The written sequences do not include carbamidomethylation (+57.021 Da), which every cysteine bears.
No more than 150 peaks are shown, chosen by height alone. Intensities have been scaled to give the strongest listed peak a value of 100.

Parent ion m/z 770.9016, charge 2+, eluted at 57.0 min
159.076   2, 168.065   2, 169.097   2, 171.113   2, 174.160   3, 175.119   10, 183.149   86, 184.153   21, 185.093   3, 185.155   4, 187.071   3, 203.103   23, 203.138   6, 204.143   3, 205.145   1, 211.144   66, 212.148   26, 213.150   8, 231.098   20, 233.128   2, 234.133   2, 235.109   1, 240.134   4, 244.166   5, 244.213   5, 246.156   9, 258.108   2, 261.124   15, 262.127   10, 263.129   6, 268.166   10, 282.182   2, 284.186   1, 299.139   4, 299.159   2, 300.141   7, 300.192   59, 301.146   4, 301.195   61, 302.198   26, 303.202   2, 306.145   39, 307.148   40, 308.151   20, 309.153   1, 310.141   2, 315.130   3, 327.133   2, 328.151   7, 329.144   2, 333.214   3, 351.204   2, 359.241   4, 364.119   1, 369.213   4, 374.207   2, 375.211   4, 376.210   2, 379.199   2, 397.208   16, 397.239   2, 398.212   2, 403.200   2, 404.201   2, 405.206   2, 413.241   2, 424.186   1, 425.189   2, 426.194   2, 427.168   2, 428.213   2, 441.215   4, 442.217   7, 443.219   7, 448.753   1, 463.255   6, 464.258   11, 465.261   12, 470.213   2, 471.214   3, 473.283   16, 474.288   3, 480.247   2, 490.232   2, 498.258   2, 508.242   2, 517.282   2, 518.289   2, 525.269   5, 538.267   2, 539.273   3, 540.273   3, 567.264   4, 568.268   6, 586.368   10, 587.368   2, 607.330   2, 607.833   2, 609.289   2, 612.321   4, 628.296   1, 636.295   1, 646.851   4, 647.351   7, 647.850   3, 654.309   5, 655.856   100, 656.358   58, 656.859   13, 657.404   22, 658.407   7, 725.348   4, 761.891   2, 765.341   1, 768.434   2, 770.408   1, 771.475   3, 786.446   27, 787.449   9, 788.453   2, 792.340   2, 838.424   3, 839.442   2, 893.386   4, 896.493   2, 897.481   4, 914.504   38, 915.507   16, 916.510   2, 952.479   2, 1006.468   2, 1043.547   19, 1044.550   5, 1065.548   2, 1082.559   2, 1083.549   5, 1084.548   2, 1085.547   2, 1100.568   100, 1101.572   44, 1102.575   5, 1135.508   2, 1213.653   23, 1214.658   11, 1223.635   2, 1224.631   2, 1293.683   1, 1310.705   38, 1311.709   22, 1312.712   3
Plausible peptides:
* TEPLGEQEAINIAR (99%)
Chemical formula: C65H109N19O24
Theoretical neutral mass: 1539.7893 Da
Error: -0.4 ppm
Matched intensity: 63%
Precursor neutral mass: 1539.789 Da
Order not fixed by the main ion series: T1-E2
Matched peaks: y1 (175.119), y2 (246.156), y3 (359.241), y4 (473.283), y5 (586.368), y6 (657.404), y7 (786.446), y8 (914.504), y9 (1043.547), y10 (1100.568), y11 (1213.653), y11²⁺ (607.330), y12 (1310.705), y12²⁺ (655.856), b2 (231.098), b3 (328.151), b5 (498.258), y7-H2O (768.434), y8-H2O (896.493), y8-NH3 (897.481), y8-H2O²⁺ (448.753), y10-H2O (1082.559), y10-NH3 (1083.549), y12-NH3 (1293.683), y12-H2O²⁺ (646.851), b3-H2O (310.141), b5-H2O (480.247), b6-H2O (609.289), a2 (203.103), p-H2O²⁺ (761.891), int(GE-CO) (159.076), int(LG) (171.113), int(PL-CO) (183.149), int(GE) (187.071), int(PL) (211.144), int(EQ) (258.108), int(PLG) (268.166), int(GEQ) (315.130), int(QEA) (329.144), int(EPLG) (397.208), int(LGEQ) (428.213), int(PLGEQ) (525.269), int(PLGEQE) (654.309), int(PL-CO) iso1 (184.153), int(PL-CO) iso2 (185.155), int(EPLG) iso1 (398.212), y4 iso1 (474.288), y5 iso1 (587.368), y11²⁺ iso1 (607.833), y12²⁺ iso1 (656.358), y12²⁺ iso2 (656.859), y6 iso1 (658.407), y7 iso1 (787.449), y7 iso2 (788.453), y8 iso1 (915.507), y8 iso2 (916.510), y9 iso1 (1044.550), y10-NH3 iso1 (1084.548), y10-NH3 iso2 (1085.547), y10 iso1 (1101.572), y10 iso2 (1102.575), y11 iso1 (1214.658), y12 iso1 (1311.709), y12 iso2 (1312.712)

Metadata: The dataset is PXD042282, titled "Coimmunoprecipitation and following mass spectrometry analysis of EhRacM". Sample organism: Entamoeba histolytica HM-1:IMSS. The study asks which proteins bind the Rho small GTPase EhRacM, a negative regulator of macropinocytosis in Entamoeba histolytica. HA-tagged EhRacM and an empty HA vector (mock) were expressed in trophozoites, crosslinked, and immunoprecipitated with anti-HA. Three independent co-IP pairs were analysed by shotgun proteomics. Recorded for this sample: strain: HM-1:IMSS; material: trophozoites; genotype: HA-EhRacM overexpression; treatment: DSP crosslinking; medium: BIS medium; extract: anti-HA co-immunoprecipitation eluate. The proteins were cleaved with trypsin. For these measurements the instrument was Orbitrap Fusion Lumos.